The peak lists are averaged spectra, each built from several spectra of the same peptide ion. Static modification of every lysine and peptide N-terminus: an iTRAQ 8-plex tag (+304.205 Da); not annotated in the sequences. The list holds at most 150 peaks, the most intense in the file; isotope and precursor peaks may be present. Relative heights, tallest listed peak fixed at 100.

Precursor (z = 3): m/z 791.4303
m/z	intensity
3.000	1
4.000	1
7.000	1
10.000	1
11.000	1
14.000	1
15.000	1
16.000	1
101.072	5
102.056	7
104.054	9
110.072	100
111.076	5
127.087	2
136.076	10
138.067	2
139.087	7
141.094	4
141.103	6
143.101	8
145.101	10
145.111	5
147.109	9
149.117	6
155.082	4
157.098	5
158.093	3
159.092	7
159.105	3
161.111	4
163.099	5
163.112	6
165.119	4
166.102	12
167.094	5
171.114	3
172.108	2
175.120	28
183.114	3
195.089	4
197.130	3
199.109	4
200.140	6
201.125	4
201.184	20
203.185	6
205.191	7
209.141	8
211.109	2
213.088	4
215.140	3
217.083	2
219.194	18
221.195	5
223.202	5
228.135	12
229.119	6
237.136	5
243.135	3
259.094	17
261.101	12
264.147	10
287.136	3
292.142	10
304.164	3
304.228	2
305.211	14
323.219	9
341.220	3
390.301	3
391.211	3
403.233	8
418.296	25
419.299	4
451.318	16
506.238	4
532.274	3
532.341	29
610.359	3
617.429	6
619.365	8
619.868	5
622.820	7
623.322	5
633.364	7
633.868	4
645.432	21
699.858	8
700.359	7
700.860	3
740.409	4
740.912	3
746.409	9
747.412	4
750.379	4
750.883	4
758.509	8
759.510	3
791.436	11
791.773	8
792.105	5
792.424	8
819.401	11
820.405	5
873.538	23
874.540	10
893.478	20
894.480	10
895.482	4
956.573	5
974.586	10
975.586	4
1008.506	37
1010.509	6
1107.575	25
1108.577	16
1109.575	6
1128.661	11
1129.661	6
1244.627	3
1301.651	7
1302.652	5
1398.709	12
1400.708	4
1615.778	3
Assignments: imm E 102.056, imm H 110.072, imm H iso1 111.076, internal PG-CO 127.087, internal PG 155.082, y1-NH3 158.093, internal GH-CO 167.094, internal TP-CO 171.114, y1 175.120, internal GH 195.089, internal TI-H2O 197.130, internal TP 199.109, internal NI-CO 200.140, internal ID-CO 201.125, internal HV-CO 209.141, internal TI 215.140, internal DT 217.083, internal NI 228.135, internal ID 229.119, internal HV 237.136, internal IE 243.135, y2-NH3 287.136, internal PGH 292.142, y2 304.164, cleaved tag 305.211, internal NII 341.220, a1 390.301, internal PGHV 391.211, y3 403.233, b1 418.296, b1 iso1 419.299, internal PGHVD 506.238, y4 532.274, b2 532.341, a3 617.429, y10^2 622.820, y10^2 iso1 623.322, b9^2 633.364, b9^2 iso1 633.868, b3 645.432, y12^2 699.858, y12^2 iso1 700.359, y12^2 iso2 700.860, b11^2 740.409, b11^2 iso1 740.912, y6 746.409, y6 iso1 747.412, y13^2 750.379, y13^2 iso1 750.883, b4 758.509, b4 iso1 759.510, precursor^3 791.436, precursor^3 iso1 791.773, precursor^3 iso2 792.105, b5 873.538, b5 iso1 874.540, y7 893.478, y7 iso1 894.480, y7 iso2 895.482, b6-H2O 956.573, b6 974.586, b6 iso1 975.586, y8 1008.506, y9 1107.575, y9 iso1 1108.577, y9 iso2 1109.575, b8 1128.661, b8 iso1 1129.661, y10 1244.627, y11 1301.651, y11 iso1 1302.652, y12 1398.709
Best hit: INIIDTPGHVDFTIEVER 0.99
Mods: only the fixed ones; Calculated mass: 2371.2690 Da; Backbone bonds with an ion: 16 of 17; Order not shown by the fragments: T13-I14

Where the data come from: Taxonomy: Escherichia coli. The fragments were produced by HCD.